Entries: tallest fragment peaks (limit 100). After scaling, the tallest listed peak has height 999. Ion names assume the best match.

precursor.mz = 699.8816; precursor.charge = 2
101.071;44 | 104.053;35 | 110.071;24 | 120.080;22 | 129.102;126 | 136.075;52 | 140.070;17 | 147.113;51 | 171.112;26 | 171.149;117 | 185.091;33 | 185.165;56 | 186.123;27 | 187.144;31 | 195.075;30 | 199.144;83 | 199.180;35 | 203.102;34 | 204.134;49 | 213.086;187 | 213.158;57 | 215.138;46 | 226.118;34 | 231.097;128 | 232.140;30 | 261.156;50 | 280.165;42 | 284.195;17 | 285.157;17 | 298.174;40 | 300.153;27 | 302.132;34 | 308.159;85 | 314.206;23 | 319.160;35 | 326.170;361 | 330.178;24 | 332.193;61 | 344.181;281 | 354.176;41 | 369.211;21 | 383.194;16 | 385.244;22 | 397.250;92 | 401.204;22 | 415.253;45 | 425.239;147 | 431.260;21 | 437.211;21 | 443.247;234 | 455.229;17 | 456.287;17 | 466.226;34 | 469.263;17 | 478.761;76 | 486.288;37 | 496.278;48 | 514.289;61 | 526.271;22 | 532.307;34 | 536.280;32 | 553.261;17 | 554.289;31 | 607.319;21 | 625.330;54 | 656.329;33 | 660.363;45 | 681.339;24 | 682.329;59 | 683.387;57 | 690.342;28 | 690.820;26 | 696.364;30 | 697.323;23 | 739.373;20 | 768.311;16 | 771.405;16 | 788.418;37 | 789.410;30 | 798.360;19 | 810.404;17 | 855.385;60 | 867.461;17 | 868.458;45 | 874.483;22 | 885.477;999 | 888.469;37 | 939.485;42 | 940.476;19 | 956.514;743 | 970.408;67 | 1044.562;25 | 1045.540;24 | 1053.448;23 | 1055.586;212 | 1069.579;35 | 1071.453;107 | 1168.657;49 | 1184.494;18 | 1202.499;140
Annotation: 147.113 [y1 +K], 261.156 [y2 +N], 332.193 [y3 +A], 431.260 [y4 +V], 532.307 [y5 +T], 660.363 [y6 +Q], 788.418 [y7 +Q], 885.477 [y8 +P], 956.514 [y9 +A], 478.761 [y9^2], 1055.586 [y10 +V], 1168.657 [y11 +L], 231.097 [b2 +ET], 344.181 [b3 +L], 443.247 [b4 +V], 514.289 [b5 +A], 867.461 [b8 +PQQ], 129.102 [y1-H2O], 771.405 [y7-NH3], 868.458 [y8-NH3], 939.485 [y9-NH3], 213.086 [b2-H2O], 326.170 [b3-H2O], 425.239 [b4-H2O], 496.278 [b5-H2O], 203.102 [a2], 415.253 [a4], 486.288 [a5], 171.112 [internal VA], 185.165 [internal LV-CO], 187.144 [internal TL-CO], 213.158 [internal LV], 215.138 [internal TL], 226.118 [internal PQ], 284.195 [internal LVA], 285.157 [internal VAN], 314.206 [internal TLV], 354.176 [internal PQQ], 385.244 [internal TLVA], 554.289 [internal PQQTV], 625.330 [internal PQQTVA], 101.071 [Q immonium]
Match: ETLVAPQQTVANK (confidence 0.99)
Bond coverage: 11 of 12 | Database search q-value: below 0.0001 | Neutral mass: 1397.749 Da | Order taken from the database: E1-T2
Apparently also in the isolation window: VVMTDGTEYETR (2+, m/z 700.82): 199.144 [b2], 798.360 [y6], 855.385 [y7], 970.408 [y8], 1071.453 [y9], 1202.499 [y10]

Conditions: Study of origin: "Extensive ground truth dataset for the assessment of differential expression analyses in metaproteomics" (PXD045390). Protein digestion was performed with trypsin. Instrument and fragmentation method: Orbitrap Exploris 480, HCD.